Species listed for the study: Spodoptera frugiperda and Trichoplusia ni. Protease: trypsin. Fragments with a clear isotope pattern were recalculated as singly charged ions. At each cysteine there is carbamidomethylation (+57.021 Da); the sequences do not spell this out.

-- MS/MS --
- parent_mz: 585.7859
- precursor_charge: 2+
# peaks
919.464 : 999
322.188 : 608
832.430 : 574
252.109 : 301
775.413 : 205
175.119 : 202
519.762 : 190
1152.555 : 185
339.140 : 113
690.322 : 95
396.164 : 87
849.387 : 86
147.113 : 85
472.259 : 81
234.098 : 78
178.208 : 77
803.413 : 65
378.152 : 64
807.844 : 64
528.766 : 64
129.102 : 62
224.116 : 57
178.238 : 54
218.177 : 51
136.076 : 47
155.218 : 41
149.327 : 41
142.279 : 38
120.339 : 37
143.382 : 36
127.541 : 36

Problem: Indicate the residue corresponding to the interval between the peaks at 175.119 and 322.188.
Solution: Delta = 147.069; match: phenylalanine (F) (residue mass 147.068).

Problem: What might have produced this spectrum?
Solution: {"GGHSGPLQDFR": "99%"}

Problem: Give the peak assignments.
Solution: y8 (919.46), y2 (322.19), y7 (832.43), b3 (252.11), y6 (775.41), y1 (175.12), y9-H2O++ (519.76), b4 (339.14), b5 (396.16), b9 (849.39), b3-H2O (234.10), b5-H2O (378.15), y9++ (528.77), a3 (224.12)